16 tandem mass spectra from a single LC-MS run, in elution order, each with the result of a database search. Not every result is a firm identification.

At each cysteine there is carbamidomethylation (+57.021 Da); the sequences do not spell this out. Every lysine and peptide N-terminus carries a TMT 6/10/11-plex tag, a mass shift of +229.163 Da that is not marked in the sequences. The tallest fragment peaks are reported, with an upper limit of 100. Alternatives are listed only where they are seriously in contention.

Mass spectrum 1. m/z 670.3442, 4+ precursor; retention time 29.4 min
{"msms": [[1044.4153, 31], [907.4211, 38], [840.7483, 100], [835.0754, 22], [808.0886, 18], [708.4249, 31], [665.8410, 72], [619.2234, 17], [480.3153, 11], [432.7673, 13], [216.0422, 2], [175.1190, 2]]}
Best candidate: IHIDRGPEEKPAQESNY[Phospho]R picked at isotope +1
Confidence: very likely
Calculated mass: 2676.3427 Da
Neutral mass: 2677.348 Da (M+1 peak)
Marked peaks: y(1) = 175.1190, imm. Y(ph) = 216.0422, b(5)^2+ = 432.7673, b(2) = 480.3153, y(4) = 619.2234, precursor-NH3^4+ = 665.8410, b(4) = 708.4249, y(13)^2+ = 907.4211, y(8) = 1044.4153

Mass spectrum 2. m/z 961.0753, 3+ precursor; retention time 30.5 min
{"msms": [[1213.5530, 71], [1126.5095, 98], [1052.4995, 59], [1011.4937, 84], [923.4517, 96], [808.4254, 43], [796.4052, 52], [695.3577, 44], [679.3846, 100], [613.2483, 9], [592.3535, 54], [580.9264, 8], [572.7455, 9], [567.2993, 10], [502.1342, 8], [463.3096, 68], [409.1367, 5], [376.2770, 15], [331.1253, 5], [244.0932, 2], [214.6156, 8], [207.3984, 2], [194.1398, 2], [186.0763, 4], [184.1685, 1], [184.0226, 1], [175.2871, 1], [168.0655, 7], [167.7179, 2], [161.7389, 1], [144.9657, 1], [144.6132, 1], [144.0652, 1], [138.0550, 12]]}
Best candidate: YSSQTSQDSGNY[Phospho]SNEDESESK picked at isotope +1
Confidence: toss-up
Could also be: YSSQTSQDSGNYS[Phospho]NEDESESK picked at isotope +1 - long shot; YSSQTSQDSGNY[Phospho]SN[Deamidated]EDESESK - long shot; YSSQTSQDSGN[Deamidated]Y[Phospho]SNEDESESK - long shot
Neutral mass: 2880.204 Da (M+1 peak)
Marked peaks (best match): QD internal = 244.0932, SQD internal = 331.1253, y(1) = 376.2770, y(2) = 463.3096, SGNY[Phospho] internal = 502.1342, b(3) = 567.2993, y(3) = 592.3535, y(4) = 679.3846, b(4) = 695.3577, b(5) = 796.4052, y(5) = 808.4254, y(6) = 923.4517, b(7) = 1011.4937, y(7) = 1052.4995, b(9) = 1213.5530

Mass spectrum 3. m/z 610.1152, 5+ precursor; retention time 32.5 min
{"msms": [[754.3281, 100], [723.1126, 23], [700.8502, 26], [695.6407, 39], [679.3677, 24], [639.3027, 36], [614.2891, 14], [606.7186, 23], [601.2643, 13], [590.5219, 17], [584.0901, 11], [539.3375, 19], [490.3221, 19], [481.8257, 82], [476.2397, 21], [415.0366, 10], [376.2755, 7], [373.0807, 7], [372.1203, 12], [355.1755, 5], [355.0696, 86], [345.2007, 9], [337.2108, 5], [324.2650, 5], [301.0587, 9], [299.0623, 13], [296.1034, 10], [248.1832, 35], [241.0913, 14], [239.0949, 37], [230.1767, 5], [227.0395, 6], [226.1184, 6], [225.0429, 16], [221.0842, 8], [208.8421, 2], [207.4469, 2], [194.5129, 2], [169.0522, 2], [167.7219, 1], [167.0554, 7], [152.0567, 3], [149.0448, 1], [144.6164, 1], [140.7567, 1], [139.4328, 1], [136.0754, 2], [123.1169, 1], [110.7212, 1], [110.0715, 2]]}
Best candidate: DMYDKEY[Phospho]YSVHN[Deamidated]KTGAK
Confidence: long shot
Neutral mass: 3045.540 Da
Marked peaks: imm. H = 110.0715, imm. Y = 136.0754, b(1) = 345.2007, EY[Phospho]-H2O internal = 355.0696, EY[Phospho] internal = 373.0807, y(1) = 376.2755, b(2) = 476.2397, y(5)^2+ = 481.8257, y(6)^2+ = 539.3375, precursor-H3PO4^5+ = 590.5219, precursor-NH3^5+ = 606.7186, b(3) = 639.3027, b(12)^3+ = 695.6407, b(4) = 754.3281

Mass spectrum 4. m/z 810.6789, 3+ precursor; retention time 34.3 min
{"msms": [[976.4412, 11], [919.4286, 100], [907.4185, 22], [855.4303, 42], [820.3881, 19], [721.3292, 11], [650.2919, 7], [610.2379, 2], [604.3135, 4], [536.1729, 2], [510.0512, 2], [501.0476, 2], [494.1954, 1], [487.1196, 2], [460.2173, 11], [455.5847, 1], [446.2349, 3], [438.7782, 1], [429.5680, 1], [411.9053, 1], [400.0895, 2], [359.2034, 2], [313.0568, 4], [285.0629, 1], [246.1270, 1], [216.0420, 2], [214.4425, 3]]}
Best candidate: TASDTDSSY[Phospho]CIPTAGM[Oxidation]SPSR picked at isotope +1
Confidence: likely
Could also be: TASDTDSS[Phospho]YCIPTAGM[Oxidation]SPSR picked at isotope +1 - long shot
Neutral mass: 2429.015 Da (M+1 peak)
Marked peaks (best match): imm. Y(ph) = 216.0420, y(3) = 359.2034, y(4) = 446.2349, y(9)^2+ = 460.2173, b(4) = 604.3135, y(6) = 650.2919, y(7) = 721.3292, b(6) = 820.3881, y(9)-CH4SO = 855.4303, b(7) = 907.4185, y(9) = 919.4286, b(8)-H2O = 976.4412

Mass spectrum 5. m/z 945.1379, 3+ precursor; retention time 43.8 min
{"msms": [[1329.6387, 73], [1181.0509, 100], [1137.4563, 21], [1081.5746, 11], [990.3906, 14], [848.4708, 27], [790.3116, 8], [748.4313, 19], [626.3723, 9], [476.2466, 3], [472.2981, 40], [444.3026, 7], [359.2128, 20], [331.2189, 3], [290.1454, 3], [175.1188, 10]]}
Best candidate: ELPGPQTEGKAEFAEY[Phospho]ASVDR picked at isotope +1
Confidence: near certain
Calculated mass: 2831.3785 Da
Neutral mass: 2832.392 Da (M+1 peak)
Marked peaks: y(1) = 175.1188, y(2) = 290.1454, a(1) = 331.2189, b(1) = 359.2128, a(2) = 444.3026, b(2) = 472.2981, y(4) = 476.2466, b(4) = 626.3723, b(10)^2+ = 748.4313, y(6) = 790.3116, b(12)^2+ = 848.4708, y(8) = 990.3906, b(8) = 1081.5746, y(9) = 1137.4563, y(19)^2+ = 1181.0509, b(20)^2+ = 1329.6387

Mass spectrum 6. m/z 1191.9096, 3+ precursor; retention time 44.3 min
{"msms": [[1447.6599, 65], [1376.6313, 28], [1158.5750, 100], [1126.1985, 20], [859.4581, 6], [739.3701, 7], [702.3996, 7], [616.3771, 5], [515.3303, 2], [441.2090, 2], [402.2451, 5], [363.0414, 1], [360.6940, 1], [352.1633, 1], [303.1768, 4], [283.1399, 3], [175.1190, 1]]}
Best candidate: ISNSATY[Phospho]SGSVAPANSALGQTQPSDQDTLVQR picked at isotope +1
Confidence: very likely
Calculated mass: 3571.6995 Da
Neutral mass: 3572.707 Da (M+1 peak)
Marked peaks: y(1) = 175.1190, PAN internal = 283.1399, y(2) = 303.1768, y(3) = 402.2451, PANSA internal = 441.2090, y(4) = 515.3303, y(5) = 616.3771, b(5) = 702.3996, y(7) = 859.4581, y(10) = 1158.5750, b(11) = 1376.6313, b(12) = 1447.6599

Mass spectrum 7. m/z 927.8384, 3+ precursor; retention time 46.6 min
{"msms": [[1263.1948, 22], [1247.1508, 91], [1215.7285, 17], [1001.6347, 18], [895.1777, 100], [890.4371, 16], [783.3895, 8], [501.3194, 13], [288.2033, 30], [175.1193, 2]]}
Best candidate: AIY[Phospho]SSFKDDVDLKQDLR picked at isotope +1
Confidence: very likely
Calculated mass: 2779.4766 Da
Neutral mass: 2780.493 Da (M+1 peak)
Marked peaks: y(1) = 175.1193, y(2) = 288.2033, y(6)^2+ = 501.3194, b(9)^2+ = 783.3895, b(11)^2+ = 890.4371, y(6) = 1001.6347, y(8) = 1215.7285, b(15)^2+ = 1247.1508

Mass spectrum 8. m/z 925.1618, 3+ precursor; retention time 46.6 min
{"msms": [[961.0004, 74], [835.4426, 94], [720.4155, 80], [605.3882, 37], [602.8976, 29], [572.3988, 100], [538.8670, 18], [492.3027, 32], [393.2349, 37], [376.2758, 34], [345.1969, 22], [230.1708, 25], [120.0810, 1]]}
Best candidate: YVLDDQY[Phospho]TSSSGAKFPVK picked at isotope +1
Confidence: toss-up
Could also be: YVLDDQYTSSS[Phospho]GAKFPVK picked at isotope +1 - long shot; YVLDDQYTS[Phospho]SSGAKFPVK picked at isotope +1 - long shot; YVLDDQYTSS[Phospho]SGAKFPVK picked at isotope +1 - long shot
Neutral mass: 2772.464 Da (M+1 peak)
Marked peaks (best match): imm. F = 120.0810, whole tag = 230.1708, y(1) = 376.2758, b(1) = 393.2349, b(2) = 492.3027, y(5)^2+ = 538.8670, y(3) = 572.3988, y(7)^2+ = 602.8976, b(3) = 605.3882, b(4) = 720.4155, b(5) = 835.4426, y(13)-NH3^2+ = 961.0004

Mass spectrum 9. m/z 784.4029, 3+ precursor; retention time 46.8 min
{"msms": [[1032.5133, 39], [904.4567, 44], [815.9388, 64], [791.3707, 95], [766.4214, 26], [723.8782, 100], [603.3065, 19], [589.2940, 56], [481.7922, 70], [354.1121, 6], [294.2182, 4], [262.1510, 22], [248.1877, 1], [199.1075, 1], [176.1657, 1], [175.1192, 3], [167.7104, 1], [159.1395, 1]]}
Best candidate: KYPDY[Phospho]IQIAMPTESR picked at isotope +1
Confidence: very likely
Calculated mass: 2349.1846 Da
Neutral mass: 2350.187 Da (M+1 peak)
Marked peaks: y(1) = 175.1192, PT internal = 199.1075, y(2) = 262.1510, b(1)^2+ = 294.2182, b(4)^2+ = 481.7922, y(5) = 589.2940, b(5)^2+ = 603.3065, b(7)^2+ = 723.8782, y(7) = 791.3707, b(9)^2+ = 815.9388, y(8) = 904.4567, y(9) = 1032.5133

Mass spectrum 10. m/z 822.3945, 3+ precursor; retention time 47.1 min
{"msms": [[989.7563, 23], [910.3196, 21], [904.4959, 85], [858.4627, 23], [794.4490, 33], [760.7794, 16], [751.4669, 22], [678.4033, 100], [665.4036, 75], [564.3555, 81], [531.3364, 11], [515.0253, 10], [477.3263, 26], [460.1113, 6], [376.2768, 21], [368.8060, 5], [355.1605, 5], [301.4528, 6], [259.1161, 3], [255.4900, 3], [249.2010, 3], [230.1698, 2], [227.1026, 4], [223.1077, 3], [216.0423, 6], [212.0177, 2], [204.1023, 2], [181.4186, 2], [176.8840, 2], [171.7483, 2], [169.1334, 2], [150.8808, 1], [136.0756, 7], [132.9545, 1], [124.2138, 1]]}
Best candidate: ITSFPESEGY[Phospho]SYETSTK picked at isotope +1
Confidence: toss-up
Could also be: ITSFPESEGYSY[Phospho]ETSTK picked at isotope +1 - long shot; ITSFPESEGYS[Phospho]YETSTK picked at isotope +1 - long shot; ITSFPES[Phospho]EGYSYETSTK picked at isotope +1 - long shot
Neutral mass: 2464.162 Da (M+1 peak)
Marked peaks (best match): imm. Y = 136.0756, imm. Y(ph) = 216.0423, PE internal = 227.1026, whole tag = 230.1698, y(1) = 376.2768, y(2) = 477.3263, b(3) = 531.3364, y(3) = 564.3555, y(4) = 665.4036, b(4) = 678.4033, y(5) = 794.4490, b(6) = 904.4959

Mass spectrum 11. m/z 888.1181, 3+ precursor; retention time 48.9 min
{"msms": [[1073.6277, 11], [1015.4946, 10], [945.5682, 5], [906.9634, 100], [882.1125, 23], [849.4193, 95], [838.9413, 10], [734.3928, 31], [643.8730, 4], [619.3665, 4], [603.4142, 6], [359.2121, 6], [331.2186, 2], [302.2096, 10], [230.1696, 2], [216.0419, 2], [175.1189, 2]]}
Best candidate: ELFDDPSY[Phospho]VNVQNLDKAR picked at isotope +1
Confidence: very likely
Could also be: ELFDDPS[Phospho]YVNVQNLDKAR picked at isotope +1 - long shot
Calculated mass: 2660.3253 Da
Neutral mass: 2661.332 Da (M+1 peak)
Marked peaks (best match): y(1) = 175.1189, imm. Y(ph) = 216.0419, whole tag = 230.1696, y(3)^2+ = 302.2096, a(1) = 331.2186, b(1) = 359.2121, y(3) = 603.4142, b(3) = 619.3665, y(9)^2+ = 643.8730, b(4) = 734.3928, b(5) = 849.4193, precursor-NH3^3+ = 882.1125, y(13)^2+ = 906.9634, y(6) = 945.5682, b(7)-H2O = 1015.4946, y(7) = 1073.6277

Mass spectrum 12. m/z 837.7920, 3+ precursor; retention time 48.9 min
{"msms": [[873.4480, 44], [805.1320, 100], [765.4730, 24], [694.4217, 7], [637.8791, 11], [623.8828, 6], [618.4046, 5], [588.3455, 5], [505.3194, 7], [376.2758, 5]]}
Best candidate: DRETSKVIY[Phospho]DFIEK picked at isotope +1
Confidence: near certain
Calculated mass: 2509.3438 Da
Neutral mass: 2510.354 Da (M+1 peak)
Marked peaks: y(1) = 376.2758, y(2) = 505.3194, b(6)^2+ = 588.3455, y(3) = 618.4046, b(7)^2+ = 637.8791, b(8)^2+ = 694.4217, y(4) = 765.4730, b(10)^2+ = 873.4480

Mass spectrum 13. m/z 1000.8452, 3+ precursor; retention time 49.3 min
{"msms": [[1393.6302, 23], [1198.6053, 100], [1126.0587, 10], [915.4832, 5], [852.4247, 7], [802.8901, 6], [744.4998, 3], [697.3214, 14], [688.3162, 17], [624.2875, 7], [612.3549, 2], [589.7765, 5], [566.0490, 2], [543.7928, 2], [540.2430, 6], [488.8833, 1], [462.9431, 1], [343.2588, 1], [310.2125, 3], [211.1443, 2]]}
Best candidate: LPGDHSY[Phospho]VSQPLVVPADQQLEIER picked at isotope +1
Confidence: very likely
Calculated mass: 2998.5004 Da
Neutral mass: 2999.514 Da (M+1 peak)
Marked peaks: PL internal = 211.1443, PLV internal = 310.2125, b(1) = 343.2588, b(7)^2+ = 540.2430, b(8)^2+ = 589.7765, b(4) = 612.3549, b(9)-H2O^2+ = 624.2875, b(10)-H2O^2+ = 688.3162, b(10)^2+ = 697.3214, y(7) = 915.4832, y(19)^2+ = 1126.0587, y(10) = 1198.6053, b(10) = 1393.6302

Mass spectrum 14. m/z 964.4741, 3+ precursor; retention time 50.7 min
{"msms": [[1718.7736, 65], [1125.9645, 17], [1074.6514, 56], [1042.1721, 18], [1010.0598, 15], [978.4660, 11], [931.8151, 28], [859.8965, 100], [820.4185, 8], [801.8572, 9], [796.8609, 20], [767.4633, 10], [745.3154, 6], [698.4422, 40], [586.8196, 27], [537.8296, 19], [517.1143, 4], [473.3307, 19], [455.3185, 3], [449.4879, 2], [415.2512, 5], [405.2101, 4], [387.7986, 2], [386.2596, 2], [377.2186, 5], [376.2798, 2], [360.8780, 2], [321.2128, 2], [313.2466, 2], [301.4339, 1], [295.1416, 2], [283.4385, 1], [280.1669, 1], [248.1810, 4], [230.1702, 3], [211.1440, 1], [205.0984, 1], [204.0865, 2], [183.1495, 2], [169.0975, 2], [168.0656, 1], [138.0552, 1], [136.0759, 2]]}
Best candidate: MESMNRPY[Phospho]TSLVPPLS[Phospho]PQPK picked at isotope +1
Confidence: very likely
Calculated mass: 2889.3977 Da
Neutral mass: 2890.400 Da (M+1 peak)
Marked peaks: imm. Y = 136.0759, PL-CO internal = 183.1495, PL internal = 211.1440, whole tag = 230.1702, y(1) = 376.2798, y(2)-H2O = 455.3185, y(2) = 473.3307, y(8)-H3PO4^2+ = 537.8296, y(8)^2+ = 586.8196, y(4) = 698.4422, b(10)-NH3^2+ = 745.3154, y(5)-H3PO4 = 767.4633, b(11)-NH3^2+ = 801.8572, b(12)^2+ = 859.8965, b(6) = 978.4660, y(8)-H3PO4 = 1074.6514, b(12) = 1718.7736

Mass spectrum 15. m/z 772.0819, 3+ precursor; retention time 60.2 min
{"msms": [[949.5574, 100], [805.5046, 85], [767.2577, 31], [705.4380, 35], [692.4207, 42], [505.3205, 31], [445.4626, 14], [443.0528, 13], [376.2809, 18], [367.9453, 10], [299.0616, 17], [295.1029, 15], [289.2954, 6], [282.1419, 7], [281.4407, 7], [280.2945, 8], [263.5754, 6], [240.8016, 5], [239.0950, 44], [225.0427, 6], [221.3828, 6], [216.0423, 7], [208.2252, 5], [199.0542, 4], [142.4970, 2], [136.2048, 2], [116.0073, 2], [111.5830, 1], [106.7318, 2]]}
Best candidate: YVSLITSY[Phospho]QPFSLEK picked at isotope +1
Confidence: likely
Could also be: YVSLITS[Phospho]YQPFSLEK picked at isotope +1 - long shot
Neutral mass: 2313.224 Da (M+1 peak)
Marked peaks (best match): imm. Y(ph) = 216.0423, y(1) = 376.2809, y(2) = 505.3205, b(4) = 692.4207, y(4) = 705.4380, b(5) = 805.5046, y(6) = 949.5574

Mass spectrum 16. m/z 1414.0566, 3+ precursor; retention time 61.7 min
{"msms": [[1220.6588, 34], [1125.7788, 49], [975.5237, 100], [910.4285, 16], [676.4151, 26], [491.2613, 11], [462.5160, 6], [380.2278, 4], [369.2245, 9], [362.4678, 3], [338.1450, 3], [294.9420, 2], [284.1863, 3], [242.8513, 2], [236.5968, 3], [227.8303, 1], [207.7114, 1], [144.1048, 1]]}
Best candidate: AFMPSILQNETY[Phospho]GALLSGSPPPAQPAAPSTTSAPPLPPR picked at isotope +1
Confidence: long shot
Could also be: AFMPSILQNETYGALLSGS[Phospho]PPPAQPAAPSTTSAPPLPPR picked at isotope +1 - long shot; AFMPS[Phospho]ILQNETYGALLSGSPPPAQPAAPSTTSAPPLPPR picked at isotope +1 - long shot
Neutral mass: 4239.148 Da (M+1 peak)
Marked peaks (best match): y(3) = 369.2245, PPPAQ internal = 491.2613, y(6) = 676.4151, y(20)^2+ = 975.5237, y(12) = 1220.6588

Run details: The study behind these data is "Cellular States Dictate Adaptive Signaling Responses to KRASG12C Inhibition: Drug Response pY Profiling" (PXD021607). The sample analysed here came from Homo sapiens. Sample conditions: material: KRAS G12C lung cancer cell lines; genotype: KRAS G12C; extract: phosphotyrosine peptide enrichment (anti-pY-1000 and IMAC). Cleaved with trypsin. Which instrument? Q Exactive.